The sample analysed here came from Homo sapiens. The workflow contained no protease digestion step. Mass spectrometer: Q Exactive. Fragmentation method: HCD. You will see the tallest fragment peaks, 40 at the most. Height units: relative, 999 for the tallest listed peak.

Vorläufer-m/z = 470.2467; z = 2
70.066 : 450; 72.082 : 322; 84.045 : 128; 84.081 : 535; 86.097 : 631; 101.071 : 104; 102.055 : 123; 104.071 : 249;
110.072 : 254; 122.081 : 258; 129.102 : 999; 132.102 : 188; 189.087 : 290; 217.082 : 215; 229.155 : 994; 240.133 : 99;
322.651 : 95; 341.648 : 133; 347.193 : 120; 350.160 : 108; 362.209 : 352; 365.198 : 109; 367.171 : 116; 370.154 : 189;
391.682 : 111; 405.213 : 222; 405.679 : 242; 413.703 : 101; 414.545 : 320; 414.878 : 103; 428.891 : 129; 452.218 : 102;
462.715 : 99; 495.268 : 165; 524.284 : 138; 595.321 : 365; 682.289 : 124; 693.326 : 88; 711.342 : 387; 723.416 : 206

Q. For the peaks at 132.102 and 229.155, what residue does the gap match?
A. That is a gap of 97.053, so it matches proline (P) (residue mass 97.053).

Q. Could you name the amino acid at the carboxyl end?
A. L/I, leucine or isoleucine.

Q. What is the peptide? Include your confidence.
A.
- SEKAGTHPL (confidence 0.99)

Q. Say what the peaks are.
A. 70.066 = immonium P, 84.045 = immonium E-H2O, 84.081 = immonium K-NH3, 86.097 = immonium L/I, 102.055 = immonium E, 110.072 = immonium H, 132.102 = y1, 189.087 = a2, 217.082 = b2, 229.155 = y2, 362.209 = y7++, 367.171 = int. AGTH, 524.284 = y5, 595.321 = y6, 693.326 = b7-H2O, 711.342 = b7, 723.416 = y7